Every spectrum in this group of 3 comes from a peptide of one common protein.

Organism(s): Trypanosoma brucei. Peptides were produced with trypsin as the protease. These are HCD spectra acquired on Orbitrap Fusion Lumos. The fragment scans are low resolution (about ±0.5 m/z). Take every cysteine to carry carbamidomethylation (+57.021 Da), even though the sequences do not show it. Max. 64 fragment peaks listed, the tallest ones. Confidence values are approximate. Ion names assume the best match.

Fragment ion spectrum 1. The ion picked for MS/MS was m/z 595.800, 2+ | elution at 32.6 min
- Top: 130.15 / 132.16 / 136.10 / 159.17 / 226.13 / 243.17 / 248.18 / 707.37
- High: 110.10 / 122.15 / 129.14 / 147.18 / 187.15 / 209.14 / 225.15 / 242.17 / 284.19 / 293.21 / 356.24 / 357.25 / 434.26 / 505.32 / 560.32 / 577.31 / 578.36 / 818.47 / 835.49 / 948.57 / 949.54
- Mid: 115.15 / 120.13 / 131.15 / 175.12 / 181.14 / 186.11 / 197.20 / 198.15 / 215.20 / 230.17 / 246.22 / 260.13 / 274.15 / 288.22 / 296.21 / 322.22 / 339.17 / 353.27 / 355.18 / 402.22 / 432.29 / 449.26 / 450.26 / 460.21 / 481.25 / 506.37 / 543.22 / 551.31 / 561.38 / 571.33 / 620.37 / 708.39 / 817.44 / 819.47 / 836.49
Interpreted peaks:
129.14  y1-H2O
130.15  y1-NH3
147.18  y1
159.17  imm. W
215.20  a2
225.15  b2-H2O
226.13  b2-NH3
230.17  y2-H2O
243.17  b2
248.18  y2
339.17  b3-NH3
356.24  b3
434.26  y3
505.32  y4
506.37  y4 isotope
571.33  b5
620.37  y5
707.37  y6
708.39  y6 isotope
817.44  y7-H2O
835.49  y7
836.49  y7 isotope
948.57  y8
949.54  y8 isotope
Peptide candidates:
#1 NQLQSDAWTK [0.99]

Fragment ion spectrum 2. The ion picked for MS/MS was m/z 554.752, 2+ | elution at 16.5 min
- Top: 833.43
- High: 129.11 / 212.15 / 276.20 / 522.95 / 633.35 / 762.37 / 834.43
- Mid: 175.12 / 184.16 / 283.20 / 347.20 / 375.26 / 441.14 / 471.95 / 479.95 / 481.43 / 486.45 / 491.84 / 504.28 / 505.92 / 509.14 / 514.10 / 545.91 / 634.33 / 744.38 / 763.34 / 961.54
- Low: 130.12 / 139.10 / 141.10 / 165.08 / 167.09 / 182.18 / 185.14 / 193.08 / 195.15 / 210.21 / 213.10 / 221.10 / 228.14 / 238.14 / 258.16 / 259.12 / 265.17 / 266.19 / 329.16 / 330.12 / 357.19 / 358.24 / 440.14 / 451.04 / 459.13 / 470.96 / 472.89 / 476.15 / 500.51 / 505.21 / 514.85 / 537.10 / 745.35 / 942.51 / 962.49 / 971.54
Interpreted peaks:
175.12  y1
258.16  b2-H2O
259.12  b2-NH3
276.20  b2
329.16  b3-H2O
347.20  b3
357.19  y3-H2O
375.26  y3
481.43  y8++
504.28  y4
505.21  y4 isotope
633.35  y5
634.33  y5 isotope
744.38  y6-H2O
762.37  y6
763.34  y6 isotope
833.43  y7
834.43  y7 isotope
961.54  y8
962.49  y8 isotope
Peptide candidates:
#1 M(+15.99)KAEEEAER [0.99]

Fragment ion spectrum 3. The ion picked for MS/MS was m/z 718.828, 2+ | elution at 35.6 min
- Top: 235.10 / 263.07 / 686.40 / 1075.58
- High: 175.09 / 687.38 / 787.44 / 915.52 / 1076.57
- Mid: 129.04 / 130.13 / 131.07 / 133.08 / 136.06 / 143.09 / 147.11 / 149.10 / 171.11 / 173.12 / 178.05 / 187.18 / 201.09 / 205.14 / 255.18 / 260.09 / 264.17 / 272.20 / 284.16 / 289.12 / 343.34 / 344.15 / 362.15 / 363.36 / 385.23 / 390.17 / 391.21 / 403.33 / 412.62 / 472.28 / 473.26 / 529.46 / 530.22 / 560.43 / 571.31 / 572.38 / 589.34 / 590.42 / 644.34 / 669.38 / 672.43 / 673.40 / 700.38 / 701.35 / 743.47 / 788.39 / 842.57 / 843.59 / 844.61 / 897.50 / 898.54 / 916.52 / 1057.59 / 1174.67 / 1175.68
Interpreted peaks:
175.09  y1
235.10  a2
263.07  b2
344.15  b3-H2O
362.15  b3
403.33  y3
571.31  y5-H2O
589.34  y5
669.38  y6-NH3
686.40  y6
687.38  y6 isotope
787.44  y7
788.39  y7 isotope
897.50  y8-H2O
898.54  y8-NH3
915.52  y8
916.52  y8 isotope
1057.59  y9-H2O
1075.58  y9
1076.57  y9 isotope
1174.67  y10
1175.68  y10 isotope
Peptide candidates:
#1 DFVCQTPGEVER [0.99]

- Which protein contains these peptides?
  DUF7759 domain-containing protein (Tb04.3M17.610, Q584J4).

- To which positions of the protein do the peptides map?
  DFVCQTPGEVER (330-341), NQLQSDAWTK (952-961), MKAEEEAER (995-1003).

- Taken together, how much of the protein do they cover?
  They cover 2% of the protein, 31 of its 1378 residues.